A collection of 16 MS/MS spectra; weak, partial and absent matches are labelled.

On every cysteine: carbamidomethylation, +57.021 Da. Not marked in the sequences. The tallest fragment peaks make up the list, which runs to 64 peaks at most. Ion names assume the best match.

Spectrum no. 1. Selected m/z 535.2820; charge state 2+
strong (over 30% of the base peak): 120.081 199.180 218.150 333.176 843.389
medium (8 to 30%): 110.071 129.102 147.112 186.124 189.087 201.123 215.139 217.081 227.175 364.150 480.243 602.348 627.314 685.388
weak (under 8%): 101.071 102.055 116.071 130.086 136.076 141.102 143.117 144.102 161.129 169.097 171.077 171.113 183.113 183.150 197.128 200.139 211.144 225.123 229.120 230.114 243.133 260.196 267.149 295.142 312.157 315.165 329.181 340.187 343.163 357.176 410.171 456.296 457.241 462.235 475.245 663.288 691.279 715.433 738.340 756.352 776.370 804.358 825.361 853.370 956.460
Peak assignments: none
Putative peptide: no reliable match
Precursor neutral mass: 1068.549 Da

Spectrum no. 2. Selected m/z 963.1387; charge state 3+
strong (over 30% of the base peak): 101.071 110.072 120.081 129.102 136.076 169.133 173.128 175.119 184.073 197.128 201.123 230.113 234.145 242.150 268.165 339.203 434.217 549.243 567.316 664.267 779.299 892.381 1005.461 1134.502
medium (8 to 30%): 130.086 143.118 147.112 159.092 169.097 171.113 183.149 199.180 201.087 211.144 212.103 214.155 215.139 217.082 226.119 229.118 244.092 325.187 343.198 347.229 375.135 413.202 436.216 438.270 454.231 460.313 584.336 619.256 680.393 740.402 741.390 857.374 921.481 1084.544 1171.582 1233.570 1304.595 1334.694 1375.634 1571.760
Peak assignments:
- 175.12: y1
- 434.22: y3
- 549.24: y4
- 664.27: y5
- 779.30: y6
- 892.38: y7
- 1005.46: y8
- 1134.50: y9
- 1233.57: y10
- 1304.60: y11
- 1375.63: y12
- 1571.76: y14
- 201.09: b2
- 857.37: b9-H2O
- 212.10: AAS-H2O internal
- 230.11: AAS internal
- 242.15: VAA internal
- 268.17: PVA internal
- 339.20: PVAA internal
- 438.27: PVAAV internal
- 101.07: immonium Q
Putative peptide: EAASCVASVVANGVPVAAVEILDDDQMR as its M+1 isotope
Conf.: 0.65
Also possible: EAASCVASVVAN(+0.98)GVPVAAVEILDDDQMR (0.25)
Either deamidation, or the instrument picked a heavier isotope.
Source protein: D-lactate dehydrogenase (cytochrome) (NCU00904, Q7SCV2); Precursor neutral mass: 2886.394 Da (M+1 peak)

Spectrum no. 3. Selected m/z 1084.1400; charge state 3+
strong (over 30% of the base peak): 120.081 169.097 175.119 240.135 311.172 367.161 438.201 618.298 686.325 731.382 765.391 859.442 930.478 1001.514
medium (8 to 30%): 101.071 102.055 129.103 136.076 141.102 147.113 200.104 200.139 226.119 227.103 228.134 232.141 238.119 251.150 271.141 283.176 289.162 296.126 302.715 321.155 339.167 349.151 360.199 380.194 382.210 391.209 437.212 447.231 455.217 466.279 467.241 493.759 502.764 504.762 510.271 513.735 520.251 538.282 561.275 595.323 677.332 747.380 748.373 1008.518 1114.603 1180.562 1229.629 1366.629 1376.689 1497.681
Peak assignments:
- 175.12: y1
- 466.28: y3
- 595.32: y4
- 1008.52: y9
- 504.76: y9++
- 1180.56: y11
- 1366.63: y13
- 1497.68: y14
- 391.21: b3
- 520.25: b4
- 289.16: y4-H2O++
- 467.24: y8-H2O++
- 686.33: b6-H3PO4
- 513.74: b10-H3PO4++
- 228.13: GGL internal
- 102.06: immonium E
- 120.08: immonium F
- 136.08: immonium Y
Putative peptide: SFREPS(+79.97)PGGEVAESELMGEGDGGGLEEYKR as its M+1 isotope
Conf.: 0.90
Calculated mass: 3248.3969 Da; Intensity explained: 26%; Bond coverage: 9 of 29; Source protein: RNA helicase HEL117 (NCU04776, Q7S633); Precursor neutral mass: 3249.398 Da (M+1 peak)

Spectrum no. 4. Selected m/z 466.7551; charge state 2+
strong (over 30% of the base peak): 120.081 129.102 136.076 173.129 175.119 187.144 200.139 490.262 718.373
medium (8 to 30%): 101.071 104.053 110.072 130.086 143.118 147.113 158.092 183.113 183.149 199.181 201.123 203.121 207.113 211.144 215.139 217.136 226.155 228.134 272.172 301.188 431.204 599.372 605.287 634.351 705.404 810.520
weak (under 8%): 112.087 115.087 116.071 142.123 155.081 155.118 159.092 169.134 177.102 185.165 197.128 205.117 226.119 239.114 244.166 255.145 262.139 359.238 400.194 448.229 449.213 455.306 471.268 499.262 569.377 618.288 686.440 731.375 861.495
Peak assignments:
- 147.11: y1
- 244.17: y2
- 301.19: y3
- 618.29: y6
- 731.38: y7
- 201.12: b2
- 129.10: y1-H2O
- 130.09: y1-NH3
- 226.16: y2-H2O
- 183.11: b2-H2O
- 173.13: a2
- 104.05: immonium M
Putative peptide: SLLDMAGPK as its M+1 isotope
Conf.: 0.80
Also possible: TILDSLDR (0.15)
Different peptides fit this precursor.
Precursor neutral mass: 931.496 Da (M+1 peak)

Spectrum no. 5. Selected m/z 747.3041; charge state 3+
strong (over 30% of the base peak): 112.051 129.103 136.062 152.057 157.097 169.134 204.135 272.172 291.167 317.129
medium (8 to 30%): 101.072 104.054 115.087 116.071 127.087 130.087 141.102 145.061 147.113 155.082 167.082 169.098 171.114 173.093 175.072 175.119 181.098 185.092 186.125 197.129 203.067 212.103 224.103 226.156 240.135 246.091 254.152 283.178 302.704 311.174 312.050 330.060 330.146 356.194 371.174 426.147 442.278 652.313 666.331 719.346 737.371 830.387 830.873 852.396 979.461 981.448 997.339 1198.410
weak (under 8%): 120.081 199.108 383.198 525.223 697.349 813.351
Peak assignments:
- 175.12: y1
- 272.17: y2
- 652.31: y5
- 979.46: y8
- 185.09: b2
- 167.08: b2-H2O
- 157.10: a2
- 254.15: a3
- 101.07: immonium Q
Putative peptide: SPPTPGS(+79.97)PYQS(+79.97)PTEHNEPR as its M+2 isotope
Conf.: 0.35
Also possible: SPPT(+79.97)PGSPYQS(+79.97)PTEHNEPR as its M+2 isotope (0.10); S(+79.97)PPTPGSPYQS(+79.97)PTEHNEPR as its M+2 isotope (0.10); SPPTPGSPY(+79.97)QS(+79.97)PTEHNEPR as its M+2 isotope (0.05); another sequence or form (0.40)
Too few site-determining ions to place the modification firmly.
Precursor neutral mass: 2238.890 Da (M+2 peak)

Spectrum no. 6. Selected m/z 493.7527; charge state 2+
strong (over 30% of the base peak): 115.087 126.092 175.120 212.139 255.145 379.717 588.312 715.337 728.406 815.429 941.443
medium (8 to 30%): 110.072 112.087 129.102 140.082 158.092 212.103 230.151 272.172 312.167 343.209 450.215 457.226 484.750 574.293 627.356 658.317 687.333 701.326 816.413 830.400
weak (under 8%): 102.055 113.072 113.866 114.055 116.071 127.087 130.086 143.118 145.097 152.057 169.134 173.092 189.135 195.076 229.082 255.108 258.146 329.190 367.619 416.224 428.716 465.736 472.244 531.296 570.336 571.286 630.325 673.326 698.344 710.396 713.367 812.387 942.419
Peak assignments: none
Putative peptide: no confident match
Precursor neutral mass: 985.491 Da

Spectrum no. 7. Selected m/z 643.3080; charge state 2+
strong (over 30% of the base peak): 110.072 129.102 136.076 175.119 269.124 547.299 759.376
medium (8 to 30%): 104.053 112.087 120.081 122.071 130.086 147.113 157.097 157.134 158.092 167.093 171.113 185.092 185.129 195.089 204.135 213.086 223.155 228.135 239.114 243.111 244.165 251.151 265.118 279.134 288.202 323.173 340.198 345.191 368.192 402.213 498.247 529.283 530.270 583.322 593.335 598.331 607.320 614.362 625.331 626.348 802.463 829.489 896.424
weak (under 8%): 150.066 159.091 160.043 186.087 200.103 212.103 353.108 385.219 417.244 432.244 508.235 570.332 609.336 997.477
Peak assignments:
- 175.12: y1
- 547.30: y4
- 759.38: y6
- 896.42: y7
- 997.48: y8
- 157.10: b2
- 158.09: y1-NH3
- 402.21: y3-NH3
- 529.28: y4-H2O
- 530.27: y4-NH3
- 508.24: b5-H2O
- 129.10: a2
- 185.09: PD-CO internal
- 213.09: PD internal
- 239.11: TH internal
- 104.05: immonium M
- 110.07: immonium H
- 112.09: immonium R-NH3
- 120.08: immonium F
Putative peptide: GVMTHPDQPFR as its M+1 isotope
Conf.: 0.99
Calculated mass: 1283.6081 Da; Intensity explained: 49%; Bond coverage: 6 of 10; Source protein: TUG ubiquitin-like domain-containing protein (NCU03303, Q7SEP0); Precursor neutral mass: 1284.601 Da (M+1 peak)

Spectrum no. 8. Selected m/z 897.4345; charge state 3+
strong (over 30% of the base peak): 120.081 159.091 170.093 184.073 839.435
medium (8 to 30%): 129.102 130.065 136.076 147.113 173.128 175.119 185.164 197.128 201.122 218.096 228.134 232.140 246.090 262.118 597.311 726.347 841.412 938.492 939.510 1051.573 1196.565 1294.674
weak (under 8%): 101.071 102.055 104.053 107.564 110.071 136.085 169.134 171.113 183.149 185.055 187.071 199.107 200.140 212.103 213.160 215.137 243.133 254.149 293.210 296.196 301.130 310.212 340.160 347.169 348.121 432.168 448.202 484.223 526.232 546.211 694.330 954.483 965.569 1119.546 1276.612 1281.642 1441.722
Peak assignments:
- 175.12: y1
- 232.14: y2
- 347.17: y3
- 484.22: y4
- 597.31: y5
- 726.35: y6
- 839.44: y7
- 938.49: y8
- 1051.57: y9
- 1294.67: y11
- 246.09: b2
- 432.17: b3
- 546.21: b4
- 841.41: y15-NH3++
- 218.10: a2
- 185.16: LV-CO internal
- 187.07: AD internal
- 200.14: NL-CO internal
- 213.16: LV internal
- 215.14: LE-CO internal
- 228.13: NL internal
- 243.13: LE internal
- 262.12: NF internal
- 301.13: WN internal
- 102.06: immonium E
- 104.05: immonium M
- 110.07: immonium H
- 120.08: immonium F
- 159.09: immonium W
Putative peptide: NMWNFNLADAAFGWLVLEIHDGR as its M+1 isotope
Conf.: 0.55
Also possible: NMWNFN(+0.98)LADAAFGWLVLEIHDGR (0.40)
Either deamidation, or the instrument picked a heavier isotope.
Source protein: Ser/Thr protein phosphatase (NCU09861, V5IL20); Precursor neutral mass: 2689.282 Da (M+1 peak)

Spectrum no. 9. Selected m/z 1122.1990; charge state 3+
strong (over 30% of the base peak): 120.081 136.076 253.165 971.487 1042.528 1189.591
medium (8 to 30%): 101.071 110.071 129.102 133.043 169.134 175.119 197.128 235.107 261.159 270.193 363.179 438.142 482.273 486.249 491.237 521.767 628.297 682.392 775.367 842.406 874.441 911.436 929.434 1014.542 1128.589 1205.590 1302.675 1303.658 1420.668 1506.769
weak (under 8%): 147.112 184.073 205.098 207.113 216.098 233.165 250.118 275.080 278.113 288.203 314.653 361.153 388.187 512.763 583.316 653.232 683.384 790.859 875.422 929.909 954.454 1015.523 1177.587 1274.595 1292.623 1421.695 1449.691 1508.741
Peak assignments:
- 175.12: y1
- 363.18: y3
- 491.24: y4
- 628.30: y5
- 314.65: y5++
- 775.37: y6
- 388.19: y6++
- 874.44: y7
- 971.49: y8
- 486.25: y8++
- 1189.59: y10
- 1302.68: y11
- 1506.77: y13
- 270.19: b2
- 482.27: b4
- 583.32: b5
- 682.39: b6
- 842.41: b7
- 929.43: b8
- 1042.53: b9
- 521.77: b9++
- 1205.59: b10
- 1292.62: b11
- 1420.67: b12
- 790.86: b13++
- 954.45: y8-NH3
- 253.17: b2-NH3
- 911.44: b8-H2O
- 512.76: b9-H2O++
- 1274.60: b11-H2O
- 1014.54: a9
- 169.13: PV-CO internal
- 197.13: PV internal
- 205.10: GF internal
- 216.10: SQ internal
- 233.17: FL-CO internal
- 250.12: NY-CO internal
- 261.16: FL internal
- 275.08: CN internal
- 278.11: NY internal
- 361.15: TVC internal
- 438.14: CNY internal
- 101.07: immonium Q
- 110.07: immonium H
- 120.08: immonium F
- 133.04: immonium C(cam)
- 136.08: immonium Y
Putative peptide: IRPDTVCSLYSQCNYGFLFAPVFHQGMR as its M+1 isotope
Conf.: 0.60
Also possible: IRPDTVCSLYSQCN(+0.98)YGFLFAPVFHQGMR (0.35)
Either deamidation, or the instrument picked a heavier isotope.
Source protein: Anthranilate phosphoribosyltransferase (trp-4, Q7RZ63); Precursor neutral mass: 3363.575 Da (M+1 peak)

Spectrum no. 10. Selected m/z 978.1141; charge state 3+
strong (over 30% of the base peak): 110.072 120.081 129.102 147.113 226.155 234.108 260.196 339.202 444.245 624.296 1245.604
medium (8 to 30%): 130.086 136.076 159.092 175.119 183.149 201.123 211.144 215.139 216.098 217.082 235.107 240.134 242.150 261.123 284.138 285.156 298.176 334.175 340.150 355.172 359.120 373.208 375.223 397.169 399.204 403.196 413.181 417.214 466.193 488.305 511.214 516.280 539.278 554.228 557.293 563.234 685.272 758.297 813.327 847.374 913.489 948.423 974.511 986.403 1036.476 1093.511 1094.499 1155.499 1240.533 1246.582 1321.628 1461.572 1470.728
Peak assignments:
- 147.11: y1
- 260.20: y2
- 375.22: y3
- 488.31: y4
- 417.21: y7++
- 1245.60: y10
- 1470.73: y12
- 1246.58: y20++
- 554.23: b6
- 685.27: b7
- 813.33: b8
- 1461.57: b13
- 129.10: y1-H2O
- 130.09: y1-NH3
- 413.18: PWE internal
- 758.30: PWEETD internal
- 110.07: immonium H
- 120.08: immonium F
- 159.09: immonium W
Putative peptide: SSAHGNMQWGEFEPKPWEETDIDIK as its M+1 isotope
Conf.: 0.90
Calculated mass: 2930.3181 Da; Intensity explained: 37%; Bond coverage: 11 of 24; Source protein: alcohol dehydrogenase (NADP(+)) (NCU08402, Q7SC51); Precursor neutral mass: 2931.320 Da (M+1 peak)

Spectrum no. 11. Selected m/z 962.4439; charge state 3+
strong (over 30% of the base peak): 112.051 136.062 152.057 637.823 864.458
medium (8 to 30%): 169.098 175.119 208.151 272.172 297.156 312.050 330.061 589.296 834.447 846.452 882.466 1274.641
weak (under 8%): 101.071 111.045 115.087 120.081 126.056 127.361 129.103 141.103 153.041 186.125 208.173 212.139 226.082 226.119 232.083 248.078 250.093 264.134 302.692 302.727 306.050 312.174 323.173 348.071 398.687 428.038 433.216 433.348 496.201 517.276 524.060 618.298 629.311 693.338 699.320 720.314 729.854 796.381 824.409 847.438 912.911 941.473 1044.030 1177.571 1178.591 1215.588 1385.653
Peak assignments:
- 175.12: y1
- 312.17: y2
- 824.41: y6
- 1177.57: y9
- 589.30: y9++
- 1274.64: y10
- 637.82: y10++
- 1044.03: y18++
- 1385.65: y24++
- 629.31: y10-NH3++
- 693.34: y11-NH3++
- 699.32: b7-H3PO4
- 796.38: b8-H3PO4
- 1215.59: b12-H3PO4
- 101.07: immonium Q
Putative peptide: LPSANM(+15.99)S(+79.97)PPPPQPAQPPQQQQQQHR as its M+2 isotope
Conf.: 0.40
Also possible: LPSANM(+15.99)S(+79.97)PPPPQPAQ(+0.98)PPQQQQQQHR as its M+1 isotope (0.20); LPSAN(+0.98)M(+15.99)S(+79.97)PPPPQPAQPPQQQQQQHR as its M+1 isotope (0.15); LPS(+79.97)ANM(+15.99)SPPPPQPAQPPQQQQQQHR as its M+2 isotope (0.05); another sequence or form (0.20)
Precursor neutral mass: 2884.310 Da (M+2 peak)

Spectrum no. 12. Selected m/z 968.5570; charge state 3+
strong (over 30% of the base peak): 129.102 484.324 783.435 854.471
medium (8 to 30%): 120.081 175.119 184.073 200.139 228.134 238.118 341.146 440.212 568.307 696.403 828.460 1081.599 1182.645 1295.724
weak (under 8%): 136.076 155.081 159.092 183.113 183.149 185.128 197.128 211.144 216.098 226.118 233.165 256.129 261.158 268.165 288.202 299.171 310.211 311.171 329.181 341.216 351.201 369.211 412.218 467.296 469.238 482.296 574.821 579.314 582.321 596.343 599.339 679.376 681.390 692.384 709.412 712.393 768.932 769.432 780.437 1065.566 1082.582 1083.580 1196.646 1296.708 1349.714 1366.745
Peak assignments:
- 175.12: y1
- 288.20: y2
- 484.32: y4
- 696.40: y6
- 783.44: y7
- 854.47: y8
- 1081.60: y10
- 1182.65: y11
- 1295.72: y12
- 261.16: b2
- 828.46: b7
- 1083.58: b10
- 712.39: b13++
- 768.93: b14++
- 467.30: y4-NH3
- 582.32: y5-NH3
- 679.38: y6-NH3
- 299.17: b5-NH3++
- 1065.57: b10-H2O
- 233.17: a2
- 155.08: PG internal
- 185.13: LA internal
- 197.13: VP internal
- 200.14: LN-CO internal
- 216.10: TN internal
- 226.12: PQ internal
- 228.13: LN internal
- 238.12: PGT-H2O internal
- 256.13: PGT internal
- 310.21: PVL internal
- 311.17: LTN-H2O internal
- 329.18: LTN internal
- 341.15: PQD internal
- 341.22: LLN internal
- 369.21: PGTL internal
- 440.21: PQDV internal
- 469.24: KPQD internal
- 482.30: PGTLL internal
- 596.34: PGTLLN internal
- 120.08: immonium F
- 769.43: b14++ iso1
Putative peptide: FIKPQDVPGTLLNLALTNLASPDPVLR as its M+1 isotope
Conf.: 0.95
Calculated mass: 2901.6328 Da; Intensity explained: 75%; Bond coverage: 14 of 26; Source protein: Ras-GAP domain-containing protein (NCU01642, Q7RWZ8); Precursor neutral mass: 2902.649 Da (M+1 peak)

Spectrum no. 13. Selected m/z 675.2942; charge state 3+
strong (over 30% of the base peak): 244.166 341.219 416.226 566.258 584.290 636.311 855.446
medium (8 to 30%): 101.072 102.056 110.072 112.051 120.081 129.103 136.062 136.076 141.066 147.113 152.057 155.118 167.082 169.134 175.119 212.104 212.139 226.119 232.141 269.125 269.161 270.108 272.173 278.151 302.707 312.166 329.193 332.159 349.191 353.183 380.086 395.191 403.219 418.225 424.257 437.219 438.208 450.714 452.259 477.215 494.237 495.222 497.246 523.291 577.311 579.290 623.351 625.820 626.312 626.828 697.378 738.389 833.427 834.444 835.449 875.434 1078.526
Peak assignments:
- 175.12: y1
- 232.14: y2
- 329.19: y3
- 416.23: y4
- 579.29: y5
- 636.31: y6
- 312.17: y3-NH3
- 875.43: y9-H3PO4
- 270.11: b3-H2O
- 497.25: b5-H2O
- 102.06: a1
- 136.08: immonium Y
Putative peptide: EGTARPVS(+79.97)ATGS(+79.97)IGYSPGR as its M+1 isotope
Conf.: 0.35
Also possible: EGTARPVSAT(+79.97)GS(+79.97)IGYSPGR as its M+1 isotope (0.15); EGTARPVS(+79.97)AT(+79.97)GSIGYSPGR as its M+1 isotope (0.10); EGT(+79.97)ARPVSATGS(+79.97)IGYSPGR as its M+1 isotope (0.10); another sequence or form (0.30)
Too few site-determining ions to place the modification firmly.
Precursor neutral mass: 2022.861 Da (M+1 peak)

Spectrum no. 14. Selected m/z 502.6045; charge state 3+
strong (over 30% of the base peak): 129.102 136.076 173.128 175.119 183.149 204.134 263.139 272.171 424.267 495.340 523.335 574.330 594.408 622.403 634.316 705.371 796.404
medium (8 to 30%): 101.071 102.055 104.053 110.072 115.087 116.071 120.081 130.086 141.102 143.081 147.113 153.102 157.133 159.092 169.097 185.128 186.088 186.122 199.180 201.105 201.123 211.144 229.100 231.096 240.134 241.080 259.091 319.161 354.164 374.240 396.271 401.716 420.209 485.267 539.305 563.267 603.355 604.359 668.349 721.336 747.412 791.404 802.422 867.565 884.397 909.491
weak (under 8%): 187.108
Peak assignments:
- 147.11: y1
- 204.13: y2
- 319.16: y3
- 420.21: y4
- 563.27: y5
- 721.34: y7
- 884.40: y8
- 424.27: b4
- 523.34: b5
- 622.40: b6
- 129.10: y1-H2O
- 130.09: y1-NH3
- 186.12: y2-H2O
- 187.11: y2-NH3
- 396.27: a4
- 495.34: a5
- 594.41: a6
- 136.08: immonium Y
Putative peptide: RGPLVVYSAE(+14.02)TDGK
Conf.: 0.90
Calculated mass: 1504.7886 Da; Intensity explained: 37%; Bond coverage: 9 of 13; Source protein: 60S ribosomal protein L4-A (NCU03757, Q1K7B7); Precursor neutral mass: 1504.792 Da

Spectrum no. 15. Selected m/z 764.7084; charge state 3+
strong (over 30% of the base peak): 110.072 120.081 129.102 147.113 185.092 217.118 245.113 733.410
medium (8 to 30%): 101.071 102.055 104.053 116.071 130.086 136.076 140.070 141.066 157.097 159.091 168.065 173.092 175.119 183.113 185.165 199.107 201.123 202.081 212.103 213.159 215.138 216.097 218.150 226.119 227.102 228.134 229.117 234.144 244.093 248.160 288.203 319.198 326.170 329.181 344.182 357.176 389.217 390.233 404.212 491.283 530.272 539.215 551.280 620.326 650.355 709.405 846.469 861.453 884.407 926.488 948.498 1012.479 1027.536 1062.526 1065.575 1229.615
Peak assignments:
- 147.11: y1
- 248.16: y2
- 319.20: y3
- 390.23: y4
- 491.28: y5
- 620.33: y6
- 733.41: y7
- 948.50: y9
- 245.11: b2
- 344.18: b3
- 1012.48: b10
- 129.10: y1-H2O
- 130.09: y1-NH3
- 116.07: y2-NH3++
- 227.10: b2-H2O
- 326.17: b3-H2O
- 217.12: a2
- 173.09: TA internal
- 202.08: NS internal
- 216.10: SQ internal
- 228.13: VQ internal
- 329.18: SQL internal
- 101.07: immonium Q
- 102.06: immonium E
- 110.07: immonium H
- 120.08: immonium F
Putative peptide: TE(+14.02)VQFGHAGAFANSQLETAATK
Conf.: 0.90
Calculated mass: 2291.1182 Da; Intensity explained: 58%; Bond coverage: 11 of 21; Source protein: Probable ATP-citrate synthase subunit 1 (B14D6.310, Q8X097); Precursor neutral mass: 2291.103 Da

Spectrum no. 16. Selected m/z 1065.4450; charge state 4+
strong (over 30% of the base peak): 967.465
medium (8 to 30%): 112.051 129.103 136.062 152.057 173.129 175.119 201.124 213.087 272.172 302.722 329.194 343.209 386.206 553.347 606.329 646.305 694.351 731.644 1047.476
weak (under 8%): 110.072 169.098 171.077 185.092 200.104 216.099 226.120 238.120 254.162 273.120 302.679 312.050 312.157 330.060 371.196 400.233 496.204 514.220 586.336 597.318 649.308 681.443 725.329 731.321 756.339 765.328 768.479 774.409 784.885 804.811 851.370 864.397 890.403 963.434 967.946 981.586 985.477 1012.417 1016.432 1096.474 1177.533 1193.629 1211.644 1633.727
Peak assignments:
- 175.12: y1
- 343.21: y3
- 553.35: y5
- 681.44: y6
- 768.48: y7
- 981.59: y9
- 201.12: b2
- 864.40: y16-H3PO4++
- 1012.42: y18-H3PO4++
- 1096.47: y20-H3PO4++
- 371.20: b4-H2O
- 963.43: b10-NH3
- 1177.53: b12-H2O
- 173.13: a2
- 312.16: PDV internal
Putative peptide: SLSTTNTTSSNTPDVSDASTPAS(+79.97)ECGS(+79.97)QCGDNVSKPIPAR as its M+2 isotope
Conf.: 0.40
Also possible: SLSTTNTTSSNTPDVSDAST(+79.97)PASECGS(+79.97)QCGDNVSKPIPAR as its M+2 isotope (0.05); another sequence or form (0.55)
Too few site-determining ions to place the modification firmly.
Precursor neutral mass: 4257.751 Da (M+2 peak)

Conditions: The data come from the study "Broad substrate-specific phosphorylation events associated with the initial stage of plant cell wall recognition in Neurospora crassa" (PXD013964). Taxon: Neurospora crassa. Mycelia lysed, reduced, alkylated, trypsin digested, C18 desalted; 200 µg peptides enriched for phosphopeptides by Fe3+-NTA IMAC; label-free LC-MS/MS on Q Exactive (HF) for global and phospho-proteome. Digested with trypsin.